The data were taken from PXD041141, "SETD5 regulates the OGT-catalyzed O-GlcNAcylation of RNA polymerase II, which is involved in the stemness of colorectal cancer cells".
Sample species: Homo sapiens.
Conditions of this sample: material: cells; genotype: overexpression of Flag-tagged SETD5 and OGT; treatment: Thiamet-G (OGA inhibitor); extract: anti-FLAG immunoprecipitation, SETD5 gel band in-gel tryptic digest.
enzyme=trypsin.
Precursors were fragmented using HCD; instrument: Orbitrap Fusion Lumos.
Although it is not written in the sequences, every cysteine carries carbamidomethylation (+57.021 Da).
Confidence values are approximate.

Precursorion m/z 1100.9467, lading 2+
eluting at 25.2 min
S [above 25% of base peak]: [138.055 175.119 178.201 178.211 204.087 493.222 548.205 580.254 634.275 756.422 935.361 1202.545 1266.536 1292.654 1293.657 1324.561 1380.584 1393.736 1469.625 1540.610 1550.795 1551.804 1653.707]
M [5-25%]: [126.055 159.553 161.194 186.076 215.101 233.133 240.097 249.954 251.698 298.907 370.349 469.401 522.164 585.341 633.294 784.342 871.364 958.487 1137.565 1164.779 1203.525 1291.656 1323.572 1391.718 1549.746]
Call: GDVEM[+15.9949]LCGGPPCQGFSGM[+15.9949]NR (90%)
Mods: oxidation on M5 and oxidation on M18
Calculated mass: 2199.8806 Da
Precursor mass error: -0.8 ppm
Cleavages seen: 9 of 19
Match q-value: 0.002
Protein: DNA (cytosine-5)-methyltransferase 1 (DNMT1, P26358)
Position in protein: 1215-1234
Organism: Homo sapiens
Neutral mass: 2199.879 Da
Peak assignments: 1266.536 y11 | 1380.584 y13 | 580.254 y5 | 935.361 b9 | 175.119 y1 | 1540.610 y14 | 548.205 b5 | 493.222 y4 | 1202.545 y11-CH4SO | 1653.707 y15 | 784.342 y7 | 871.364 b9-CH4SO | 1323.572 y12